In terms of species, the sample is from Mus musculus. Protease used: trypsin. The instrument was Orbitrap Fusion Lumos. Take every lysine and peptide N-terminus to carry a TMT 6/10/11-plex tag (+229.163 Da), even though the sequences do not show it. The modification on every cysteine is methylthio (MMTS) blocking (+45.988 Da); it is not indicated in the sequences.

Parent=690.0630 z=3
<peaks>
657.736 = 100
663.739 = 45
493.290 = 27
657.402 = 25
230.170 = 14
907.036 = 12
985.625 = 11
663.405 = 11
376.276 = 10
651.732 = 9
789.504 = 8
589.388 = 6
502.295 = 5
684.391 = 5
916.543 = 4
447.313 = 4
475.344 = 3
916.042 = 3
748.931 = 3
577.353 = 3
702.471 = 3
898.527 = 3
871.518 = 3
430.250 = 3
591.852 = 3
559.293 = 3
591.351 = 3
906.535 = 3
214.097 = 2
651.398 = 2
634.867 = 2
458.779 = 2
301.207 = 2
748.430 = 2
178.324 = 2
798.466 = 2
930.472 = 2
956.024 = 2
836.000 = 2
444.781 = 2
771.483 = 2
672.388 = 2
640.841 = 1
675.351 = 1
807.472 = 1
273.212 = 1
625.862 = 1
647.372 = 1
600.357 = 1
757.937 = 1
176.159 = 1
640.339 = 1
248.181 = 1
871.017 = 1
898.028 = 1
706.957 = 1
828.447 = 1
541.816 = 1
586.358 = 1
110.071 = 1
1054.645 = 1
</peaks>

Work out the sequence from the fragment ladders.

The precursor sits at m/z 690.0630 with charge 3+, so the neutral mass is 2067.167 Da.

y ions: C-terminus first, starting mass water plus a proton (19.018):
y1 376.276: +357.258 = K(+229.16)
y2 475.344: +99.068 = V
y3 589.388: +114.044 = N
y4 702.471: +113.083 = L/I
y5 789.504: +87.033 = S
y7 985.625: +196.121 = a gap that fits P + V (order open)
Intact peptide (MH+) less the final y ion: 1082.55 = residues left unassigned

b ions, from the N-terminus, starting at a proton (1.007):
b1 301.207: +300.200 = A with the terminal +229.16
b2 430.250: +129.043 = E
b3 559.293: +129.043 = E
b4 916.543: +357.250 = K(+229.16)

Between the cleavages of b 916.543 and y 985.625, by the precursor mass: 167.01 = S(+79.97)

So far the sequence reads AEEKS(ph)<196.121>SLNVK, with masses in place of the unread parts. L = Leu or Ile.

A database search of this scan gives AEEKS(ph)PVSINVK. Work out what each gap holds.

196.121 Da is PV, whose residues add up to 196.121.
Total: 2067.159 Da calculated, 2067.167 Da from the precursor.

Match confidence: very high
Peak identities: 376.276 y1 | 475.344 y2 | 589.388 y3 | 702.471 y4 | 789.504 y5 | 985.625 y7 | 301.207 b1 | 430.250 b2 | 559.293 b3 | 916.543 b4 | 458.779 b4^2+ | 640.339 b7^2+ | 1054.645 y8-H3PO4 | 493.290 b5-H3PO4^2+ | 541.816 b6-H3PO4^2+ | 591.351 b7-H3PO4^2+ | 634.867 b8-H3PO4^2+ | 748.430 b10-H3PO4^2+ | 273.212 a1 | 657.402 precursor-H3PO4^3+ | 684.391 precursor-NH3^3+ | 230.170 whole tag | 591.852 b7-H3PO4^2+ iso1 | 640.841 b7^2+ iso1 | 748.931 b10-H3PO4^2+ iso1